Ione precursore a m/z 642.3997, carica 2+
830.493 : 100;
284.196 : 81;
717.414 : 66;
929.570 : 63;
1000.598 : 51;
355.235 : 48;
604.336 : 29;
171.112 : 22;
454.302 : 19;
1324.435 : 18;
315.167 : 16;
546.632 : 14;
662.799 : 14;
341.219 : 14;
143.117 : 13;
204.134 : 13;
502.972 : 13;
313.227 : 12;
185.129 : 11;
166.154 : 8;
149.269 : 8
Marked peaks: 185.13 -> b2 | 284.20 -> b3 | 1000.60 -> y8
Top hit: LAVEALVRTRR
Probability correct: 0.60
Precursor neutral mass: 1282.785 Da

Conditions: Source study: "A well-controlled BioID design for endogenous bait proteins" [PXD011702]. This one is from Homo sapiens. The sample: strain: HCT116; material: cells; treatment: doxorubicin and biotin; dose: doxorubicin 1 µM; biotin 50 µM; time: 24 h; medium: McCoy's 5A with dialyzed FBS; extract: streptavidin enrichment of biotinylated proteins. The protease here was trypsin. Spectrometer: Q Exactive. Where isotope peaks gave a fragment's charge, it was converted to its singly charged m/z.